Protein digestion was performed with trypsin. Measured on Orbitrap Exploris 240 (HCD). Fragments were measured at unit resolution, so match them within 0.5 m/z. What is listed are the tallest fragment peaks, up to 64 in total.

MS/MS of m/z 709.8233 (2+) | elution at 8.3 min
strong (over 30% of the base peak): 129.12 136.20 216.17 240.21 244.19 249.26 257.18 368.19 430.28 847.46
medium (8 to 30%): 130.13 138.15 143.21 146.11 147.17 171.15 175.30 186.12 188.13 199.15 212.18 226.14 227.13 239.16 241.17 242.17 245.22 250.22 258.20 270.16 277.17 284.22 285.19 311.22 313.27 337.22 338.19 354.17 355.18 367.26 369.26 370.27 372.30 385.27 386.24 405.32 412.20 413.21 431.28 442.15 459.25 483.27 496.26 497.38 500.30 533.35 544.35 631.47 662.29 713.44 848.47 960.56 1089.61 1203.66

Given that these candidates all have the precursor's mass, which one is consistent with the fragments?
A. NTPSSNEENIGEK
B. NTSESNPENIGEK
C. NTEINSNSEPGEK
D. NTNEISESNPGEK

D
The matched b and y ions number 4 for A, 3 for B, 5 for C and 10 for D.

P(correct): 0.99
Fragment assignments: y(1) (147.17) | y(4) (430.28) | y(5) (544.35) | y(6) (631.47) | y(8) (847.46) | y(9) (960.56) | y(10) (1089.61) | y(11) (1203.66) | b(2) (216.17) | b(4) (459.25) | y(1)-H2O (129.12) | b(2)-NH3 (199.15) | b(3)-NH3 (313.27) | b(4)-NH3 (442.15) | a(2) (188.13) | y(8) iso1 (848.47)